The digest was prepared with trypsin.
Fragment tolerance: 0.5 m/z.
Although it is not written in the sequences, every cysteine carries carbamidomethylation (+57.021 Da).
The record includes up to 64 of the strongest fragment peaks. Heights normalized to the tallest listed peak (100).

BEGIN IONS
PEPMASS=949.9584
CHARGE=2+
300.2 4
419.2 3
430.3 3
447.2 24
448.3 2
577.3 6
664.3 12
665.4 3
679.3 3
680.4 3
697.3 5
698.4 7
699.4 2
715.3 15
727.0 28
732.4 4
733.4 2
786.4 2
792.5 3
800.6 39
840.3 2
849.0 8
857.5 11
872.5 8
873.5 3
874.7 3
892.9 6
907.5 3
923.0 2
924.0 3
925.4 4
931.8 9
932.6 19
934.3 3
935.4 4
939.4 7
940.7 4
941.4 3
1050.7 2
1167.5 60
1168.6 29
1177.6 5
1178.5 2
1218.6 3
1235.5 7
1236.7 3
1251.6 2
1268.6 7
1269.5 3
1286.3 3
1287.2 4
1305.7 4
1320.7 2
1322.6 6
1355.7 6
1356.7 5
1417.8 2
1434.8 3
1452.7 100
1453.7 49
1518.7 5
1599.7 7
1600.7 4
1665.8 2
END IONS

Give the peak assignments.
577.3 = y5; 664.3 = y6 +S; 792.5 = y7 +Q; 939.4 = y8 +F; 1167.5 = y10 +PM; 1268.6 = y11 +T; 1355.7 = y12 +S; 1452.7 = y13 +P; 727.0 = y13^2+; 1599.7 = y14 +F; 800.6 = y14^2+; 857.5 = y15^2+ +N; 892.9 = y16^2+ +A; 300.2 = b3 +NAN; 447.2 = b4 +F; 732.4 = b7 +PST; 1235.5 = b11; 1322.6 = b12 +S; 1518.7 = b14 +PV; 1665.8 = b15 +F; 1251.6 = y11-NH3; 1434.8 = y13-H2O; 430.3 = b4-NH3; 715.3 = b7-NH3; 1218.6 = b11-NH3; 1305.7 = b12-NH3; 419.2 = a4; 448.3 = b4 isotope; 665.4 = y6 isotope; 733.4 = b7 isotope; 1168.6 = y10 isotope; 1236.7 = b11 isotope; 1269.5 = y11 isotope; 1356.7 = y12 isotope; 1453.7 = y13 isotope; 1600.7 = y14 isotope

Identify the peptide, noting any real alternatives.
NANFPSTPMFQSPVFSK
P(correct): 0.99

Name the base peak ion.
The signal at m/z 1452.7 is annotated y13: the last 13 residues (PSTPMFQSPVFSK), charge 1+.

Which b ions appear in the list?
b3, b4, b7, b11, b12, b14 and b15.

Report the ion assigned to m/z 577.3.
Ion y5 is the peak at m/z 577.3: the last 5 residues (PVFSK), charge 1+.